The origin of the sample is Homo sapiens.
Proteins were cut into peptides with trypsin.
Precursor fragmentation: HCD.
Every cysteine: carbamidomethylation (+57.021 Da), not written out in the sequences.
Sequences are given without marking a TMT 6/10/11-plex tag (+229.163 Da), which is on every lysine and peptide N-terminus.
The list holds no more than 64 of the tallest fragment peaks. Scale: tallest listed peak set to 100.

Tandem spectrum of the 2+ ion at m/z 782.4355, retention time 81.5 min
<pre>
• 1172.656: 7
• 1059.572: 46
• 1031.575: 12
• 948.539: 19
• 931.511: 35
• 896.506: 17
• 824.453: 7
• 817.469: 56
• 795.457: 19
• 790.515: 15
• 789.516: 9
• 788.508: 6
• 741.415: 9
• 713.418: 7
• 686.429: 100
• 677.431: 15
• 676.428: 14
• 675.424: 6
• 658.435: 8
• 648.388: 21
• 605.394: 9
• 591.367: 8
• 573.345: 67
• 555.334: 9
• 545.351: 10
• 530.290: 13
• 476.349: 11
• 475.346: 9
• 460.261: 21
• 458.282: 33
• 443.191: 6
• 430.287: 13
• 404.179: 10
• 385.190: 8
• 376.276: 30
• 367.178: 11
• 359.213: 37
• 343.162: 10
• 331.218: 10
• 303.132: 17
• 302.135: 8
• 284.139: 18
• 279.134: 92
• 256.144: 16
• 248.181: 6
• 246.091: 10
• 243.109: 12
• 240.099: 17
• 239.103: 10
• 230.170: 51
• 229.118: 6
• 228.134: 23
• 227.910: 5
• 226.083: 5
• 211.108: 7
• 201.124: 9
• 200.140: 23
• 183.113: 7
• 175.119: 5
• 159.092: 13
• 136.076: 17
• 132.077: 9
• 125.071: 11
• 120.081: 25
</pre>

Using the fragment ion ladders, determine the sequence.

The neutral mass is 1562.856 Da for the 2+ precursor at m/z 782.4355.

We read the b series from the N-terminus, starting from a proton (1.007):
b1 359.213: +358.206 = E with the terminal +229.16
b2 460.261: +101.048 = T
b3 573.345: +113.084 = L/I
b4 686.429: +113.084 = L/I
b5 817.469: +131.040 = M
b6 931.511: +114.042 = N
b7 1059.572: +128.061 = Q
b8 1172.656: +113.084 = L/I
Spacing between the final b ion and MH+ minus water: 373.20 = residues left unassigned

These steps get as far as ETLLMNQL<gap 373.20>, leaving the gaps open. Any L could be I.

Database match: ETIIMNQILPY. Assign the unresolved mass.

- LPY: calculated 373.200, observed 373.20
Peptide mass: 1562.858 Da (calculated).

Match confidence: 0.99
Assignments: 136.076 [imm(Y)]; 230.170 [intact tag]; 243.109 [internal NQ]; 246.091 [internal MN]; 279.134 [y2]; 331.218 [a1]; 359.213 [b1]; 460.261 [b2]; 545.351 [a3]; 555.334 [b3-H2O]; 573.345 [b3]; 658.435 [a4]; 686.429 [b4]; 817.469 [b5]; 931.511 [b6]; 1031.575 [a7]; 1059.572 [b7]; 1172.656 [b8]